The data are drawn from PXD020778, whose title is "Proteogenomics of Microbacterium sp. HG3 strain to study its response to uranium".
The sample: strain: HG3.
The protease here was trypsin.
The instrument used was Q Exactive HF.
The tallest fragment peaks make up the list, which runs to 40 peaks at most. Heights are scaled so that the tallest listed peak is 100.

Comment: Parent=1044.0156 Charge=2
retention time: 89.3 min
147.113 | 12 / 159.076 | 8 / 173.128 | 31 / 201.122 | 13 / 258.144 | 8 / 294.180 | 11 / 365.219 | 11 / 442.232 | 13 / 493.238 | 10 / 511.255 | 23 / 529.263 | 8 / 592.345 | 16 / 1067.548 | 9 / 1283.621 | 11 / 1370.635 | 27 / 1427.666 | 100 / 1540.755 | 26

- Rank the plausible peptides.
  1. SIGTSTIGSSEAC(cam)MLGGLAFK: 99%

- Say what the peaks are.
    147.113 y1+ +K
  294.180 y2+ +F
  365.219 y3+ +A
  592.345 y6+ +GGL
  1067.548 y10+
  1283.621 y12+ +SE
  1370.635 y13+ +S
  1427.666 y14+ +G
  1540.755 y15+ +I
  201.122 b2+ +SI
  258.144 b3+ +G
  529.263 b6-H2O+
  173.128 a2+
  159.076 int(GT)

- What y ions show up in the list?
  y1, y2, y3, y6, y10, y12, y13, y14 and y15.